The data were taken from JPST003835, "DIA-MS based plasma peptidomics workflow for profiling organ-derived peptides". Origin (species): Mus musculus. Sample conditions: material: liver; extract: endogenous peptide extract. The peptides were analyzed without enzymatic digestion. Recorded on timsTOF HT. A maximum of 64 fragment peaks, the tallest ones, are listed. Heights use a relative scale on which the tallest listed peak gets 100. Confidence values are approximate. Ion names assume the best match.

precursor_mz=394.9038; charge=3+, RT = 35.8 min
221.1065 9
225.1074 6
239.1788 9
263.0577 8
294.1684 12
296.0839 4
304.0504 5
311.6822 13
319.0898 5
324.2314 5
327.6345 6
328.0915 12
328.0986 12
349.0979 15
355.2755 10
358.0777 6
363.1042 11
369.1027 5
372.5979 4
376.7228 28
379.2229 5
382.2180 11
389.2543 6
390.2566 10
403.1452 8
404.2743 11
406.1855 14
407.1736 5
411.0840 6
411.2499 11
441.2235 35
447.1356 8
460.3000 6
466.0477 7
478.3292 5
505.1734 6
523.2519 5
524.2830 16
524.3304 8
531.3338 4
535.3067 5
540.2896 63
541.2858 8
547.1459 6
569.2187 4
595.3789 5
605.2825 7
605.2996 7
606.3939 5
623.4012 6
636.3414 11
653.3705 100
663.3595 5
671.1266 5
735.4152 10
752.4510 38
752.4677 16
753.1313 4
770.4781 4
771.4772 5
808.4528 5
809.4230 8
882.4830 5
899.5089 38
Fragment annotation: y3+ +HRE 441.2235; y4+ +V 540.2896; y5+ +L 653.3705; y6+ +V 752.4510; y6++ 376.7228; y7+ +F 899.5089; y9++ +GL 535.3067; y4-NH3+ 523.2519; y5-NH3+ 636.3414; y6-NH3+ 735.4152; y7-NH3+ 882.4830; internal HR 294.1684
Sequences that fit:
  LGLFVLVHRE 99%
Formula: C56H91N15O13
Calculated mass: 1181.6921 Da
Intensity explained: 47%
From protein: Signal peptidase complex catalytic subunit SEC11A (Sec11a, Q9R0P6)
Species: Mus musculus
Measured neutral mass: 1181.690 Da
Residues the ladder does not order: G2-L3, H8-E10